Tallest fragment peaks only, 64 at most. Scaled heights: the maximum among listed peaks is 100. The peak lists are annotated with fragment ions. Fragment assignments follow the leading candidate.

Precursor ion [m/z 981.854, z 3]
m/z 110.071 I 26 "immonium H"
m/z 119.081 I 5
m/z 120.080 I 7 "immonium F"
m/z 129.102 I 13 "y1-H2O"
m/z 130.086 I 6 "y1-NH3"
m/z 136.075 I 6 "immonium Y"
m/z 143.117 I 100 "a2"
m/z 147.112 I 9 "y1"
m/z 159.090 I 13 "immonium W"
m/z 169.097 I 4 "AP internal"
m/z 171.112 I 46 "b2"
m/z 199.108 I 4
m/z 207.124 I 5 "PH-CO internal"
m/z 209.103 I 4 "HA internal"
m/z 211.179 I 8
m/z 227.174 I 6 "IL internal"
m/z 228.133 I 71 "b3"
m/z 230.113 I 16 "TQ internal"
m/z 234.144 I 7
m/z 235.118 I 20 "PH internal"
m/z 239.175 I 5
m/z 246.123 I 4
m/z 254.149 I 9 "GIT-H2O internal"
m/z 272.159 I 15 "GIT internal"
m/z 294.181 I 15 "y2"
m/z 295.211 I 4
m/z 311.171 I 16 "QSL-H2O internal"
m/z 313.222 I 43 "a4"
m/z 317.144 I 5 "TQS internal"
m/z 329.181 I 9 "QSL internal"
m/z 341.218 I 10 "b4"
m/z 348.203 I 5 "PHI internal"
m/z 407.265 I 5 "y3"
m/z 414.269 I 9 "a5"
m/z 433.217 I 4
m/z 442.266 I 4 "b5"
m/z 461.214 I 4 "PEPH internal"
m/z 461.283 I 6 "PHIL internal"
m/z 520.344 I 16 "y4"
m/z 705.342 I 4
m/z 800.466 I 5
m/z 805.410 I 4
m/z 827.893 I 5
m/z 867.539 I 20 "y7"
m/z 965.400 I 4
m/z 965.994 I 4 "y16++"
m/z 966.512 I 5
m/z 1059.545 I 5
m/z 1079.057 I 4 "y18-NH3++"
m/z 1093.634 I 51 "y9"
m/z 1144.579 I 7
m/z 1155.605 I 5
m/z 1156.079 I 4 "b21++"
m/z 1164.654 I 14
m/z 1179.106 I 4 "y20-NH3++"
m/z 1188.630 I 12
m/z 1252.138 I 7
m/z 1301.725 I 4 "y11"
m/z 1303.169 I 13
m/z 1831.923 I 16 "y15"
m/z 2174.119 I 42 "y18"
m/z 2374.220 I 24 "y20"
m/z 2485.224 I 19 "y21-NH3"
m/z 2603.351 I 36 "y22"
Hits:
1. GLGITQSLGWVHYETHAPEPHILLFK, 99%
PTMs: none; Formula: C139H207N35O36; Monoisotopic mass: 2942.5443 Da; Intensity explained: 85%; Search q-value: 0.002; Measured neutral mass: 2942.540 Da

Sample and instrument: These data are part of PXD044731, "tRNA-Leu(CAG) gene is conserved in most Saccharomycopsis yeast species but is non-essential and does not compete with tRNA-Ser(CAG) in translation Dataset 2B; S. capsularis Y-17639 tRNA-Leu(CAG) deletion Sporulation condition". The sample analysed here came from Saccharomycopsis capsularis. The sample: strain: NRRL Y-17639; genotype: tRNA-Leu(CAG) deletion; material: cells; treatment: sporulation condition; medium: YM agar; time: 24 days at 25 °C. Peptides were generated by digestion with trypsin. Spectra were acquired on Q Exactive. Charge deconvolution was applied to those fragments whose charge was readable.